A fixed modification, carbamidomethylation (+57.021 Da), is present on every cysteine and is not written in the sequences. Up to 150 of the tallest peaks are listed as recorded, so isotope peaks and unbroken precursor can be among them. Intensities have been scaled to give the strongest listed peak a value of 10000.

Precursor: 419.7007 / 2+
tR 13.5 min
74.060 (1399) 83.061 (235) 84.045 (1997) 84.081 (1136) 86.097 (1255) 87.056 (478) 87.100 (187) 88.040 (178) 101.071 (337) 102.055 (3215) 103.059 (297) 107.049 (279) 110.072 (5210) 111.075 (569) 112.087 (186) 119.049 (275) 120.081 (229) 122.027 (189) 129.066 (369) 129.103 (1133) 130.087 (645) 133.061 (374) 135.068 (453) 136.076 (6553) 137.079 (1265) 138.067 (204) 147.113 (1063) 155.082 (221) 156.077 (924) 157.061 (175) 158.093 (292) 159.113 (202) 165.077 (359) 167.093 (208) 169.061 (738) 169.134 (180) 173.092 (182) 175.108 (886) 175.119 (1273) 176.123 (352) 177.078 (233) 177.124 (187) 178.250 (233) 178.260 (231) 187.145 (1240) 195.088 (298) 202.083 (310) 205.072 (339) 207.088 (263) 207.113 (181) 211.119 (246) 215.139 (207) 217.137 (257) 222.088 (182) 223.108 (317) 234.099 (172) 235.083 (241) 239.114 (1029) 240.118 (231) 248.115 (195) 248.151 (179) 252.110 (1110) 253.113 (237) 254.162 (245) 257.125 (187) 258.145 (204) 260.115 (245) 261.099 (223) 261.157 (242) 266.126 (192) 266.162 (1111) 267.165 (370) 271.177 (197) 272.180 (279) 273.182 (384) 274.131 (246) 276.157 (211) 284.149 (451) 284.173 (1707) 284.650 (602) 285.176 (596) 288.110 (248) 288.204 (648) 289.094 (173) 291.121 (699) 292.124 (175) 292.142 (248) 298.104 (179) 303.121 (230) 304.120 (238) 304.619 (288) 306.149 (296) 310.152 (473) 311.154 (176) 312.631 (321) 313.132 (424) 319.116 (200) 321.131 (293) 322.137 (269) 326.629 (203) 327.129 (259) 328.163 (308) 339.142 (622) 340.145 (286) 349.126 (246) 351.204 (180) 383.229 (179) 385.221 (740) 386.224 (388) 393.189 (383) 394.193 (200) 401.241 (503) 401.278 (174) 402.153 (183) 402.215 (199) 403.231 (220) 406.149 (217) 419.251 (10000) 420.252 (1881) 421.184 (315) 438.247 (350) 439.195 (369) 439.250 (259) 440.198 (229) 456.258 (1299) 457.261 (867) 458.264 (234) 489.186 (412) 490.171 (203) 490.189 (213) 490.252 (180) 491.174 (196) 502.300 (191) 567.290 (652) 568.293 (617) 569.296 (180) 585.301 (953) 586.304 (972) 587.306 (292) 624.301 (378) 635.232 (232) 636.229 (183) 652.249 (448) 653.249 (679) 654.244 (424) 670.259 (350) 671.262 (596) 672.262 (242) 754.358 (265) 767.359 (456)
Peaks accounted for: 136.08 = Y immonium; 102.06 = E immonium; 84.05 = E-H2O immonium; 137.08 = Y immonium 13C; 84.08 = K-NH3 immonium; 129.10 = y1-H2O; 147.11 = y1; 130.09 = y1-NH3; 767.36 = y7; 129.07 = b2; 101.07 = a2; 103.06 = E immonium 13C; 158.09 = a3; 276.16 = y2; 258.15 = y2-H2O; 490.25 = y4; 88.04 = D immonium
Peptide candidates:
1. AGGYDVEK: low
Observed mass: 837.387 Da

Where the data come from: Sample species: Homo sapiens. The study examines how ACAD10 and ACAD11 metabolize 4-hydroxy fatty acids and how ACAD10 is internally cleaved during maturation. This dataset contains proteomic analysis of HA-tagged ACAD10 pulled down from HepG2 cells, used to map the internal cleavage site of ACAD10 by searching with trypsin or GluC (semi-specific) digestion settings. Sample details: material: cell lysate affinity pull-down; extract: anti-HA pull-down. The protein sample was treated with trypsin for digestion. Peptides were fragmented with HCD and the spectra were recorded on Orbitrap Fusion Lumos.